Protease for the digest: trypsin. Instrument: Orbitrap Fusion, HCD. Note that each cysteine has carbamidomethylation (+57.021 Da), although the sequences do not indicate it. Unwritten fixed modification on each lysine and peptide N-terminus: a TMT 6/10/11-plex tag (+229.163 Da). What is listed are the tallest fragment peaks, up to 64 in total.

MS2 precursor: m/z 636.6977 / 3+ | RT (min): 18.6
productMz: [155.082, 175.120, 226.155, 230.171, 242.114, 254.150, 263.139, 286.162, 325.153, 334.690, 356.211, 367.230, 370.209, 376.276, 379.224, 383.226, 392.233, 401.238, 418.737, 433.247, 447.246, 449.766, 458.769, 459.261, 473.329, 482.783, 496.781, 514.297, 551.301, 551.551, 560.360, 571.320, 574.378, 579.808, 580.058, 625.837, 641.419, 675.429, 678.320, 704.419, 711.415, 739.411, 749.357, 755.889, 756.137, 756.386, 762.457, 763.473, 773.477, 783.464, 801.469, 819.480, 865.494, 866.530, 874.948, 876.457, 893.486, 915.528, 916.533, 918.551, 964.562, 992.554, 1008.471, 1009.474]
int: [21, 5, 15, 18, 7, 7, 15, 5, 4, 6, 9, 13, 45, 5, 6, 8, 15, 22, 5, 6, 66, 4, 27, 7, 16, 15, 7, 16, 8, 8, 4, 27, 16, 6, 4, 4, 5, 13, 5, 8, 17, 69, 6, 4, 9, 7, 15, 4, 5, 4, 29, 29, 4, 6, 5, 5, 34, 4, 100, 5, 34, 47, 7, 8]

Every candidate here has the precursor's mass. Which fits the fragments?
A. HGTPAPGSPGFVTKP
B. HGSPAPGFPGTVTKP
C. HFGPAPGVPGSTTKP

Answer C: HFGPAPGVPGSTTKP. Looking at matched b and y ions, we get 3 for A, 3 for B and 19 for C.

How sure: confident
Fragment assignments:
* 155.082 = GP internal
* 230.171 = tag ion
* 242.114 = PGS internal
* 254.150 = PGV internal
* 286.162 = b3++
* 334.690 = b4++
* 367.230 = b1
* 370.209 = b5++
* 401.238 = y6-H2O++
* 418.737 = b6++
* 447.246 = b7++
* 449.766 = y7-H2O++
* 458.769 = y7++
* 473.329 = y2
* 496.781 = b8++
* 514.297 = b2
* 560.360 = TTK internal
* 571.320 = b3
* 574.378 = y3
* 675.429 = y4
* 711.415 = a5
* 739.411 = b5
* 762.457 = y5
* 801.469 = y6-H2O
* 819.480 = y6
* 865.494 = a7
* 893.486 = b7
* 916.533 = y7
* 964.562 = a8
* 992.554 = b8